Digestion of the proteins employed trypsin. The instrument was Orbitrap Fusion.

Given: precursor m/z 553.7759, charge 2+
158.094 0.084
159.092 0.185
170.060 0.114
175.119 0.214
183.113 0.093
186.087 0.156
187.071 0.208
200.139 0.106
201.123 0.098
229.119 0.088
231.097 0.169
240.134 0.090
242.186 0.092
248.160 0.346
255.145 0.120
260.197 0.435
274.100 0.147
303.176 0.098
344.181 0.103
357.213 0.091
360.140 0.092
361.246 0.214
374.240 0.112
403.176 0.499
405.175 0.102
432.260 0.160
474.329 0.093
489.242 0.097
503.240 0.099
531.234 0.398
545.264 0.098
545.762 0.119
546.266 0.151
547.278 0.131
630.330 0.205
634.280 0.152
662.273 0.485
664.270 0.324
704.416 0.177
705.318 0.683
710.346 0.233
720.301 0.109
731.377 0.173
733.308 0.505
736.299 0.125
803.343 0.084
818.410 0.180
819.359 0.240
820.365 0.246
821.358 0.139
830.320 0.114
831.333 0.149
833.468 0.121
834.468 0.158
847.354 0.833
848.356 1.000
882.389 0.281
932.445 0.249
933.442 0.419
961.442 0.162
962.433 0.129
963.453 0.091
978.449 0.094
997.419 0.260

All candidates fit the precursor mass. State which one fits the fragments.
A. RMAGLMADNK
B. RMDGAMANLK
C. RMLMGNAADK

The peptide is RMDGAMANLK (B). b and y ions matched to peaks: 1 for A, 7 for B and 0 for C.

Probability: 99%
Assignments:
y2+ +LK 260.20
y3+ +N 374.24
b3+ +RMD 403.18
b5+ +GA 531.23
b6+ +M 662.27
b7+ +A 733.31
b8+ +N 847.35
y2-H2O+ 242.19
y3-NH3+ 357.21
y6-NH3+ 630.33
y7-NH3++ 344.18
b8-NH3+ 830.32
a5+ 503.24
a6+ 634.28
a7+ 705.32
a8+ 819.36
precursor-NH3++ 545.26
precursor-NH3++ M+1 545.76
precursor-NH3++ M+2 546.27
a8+ M+1 820.37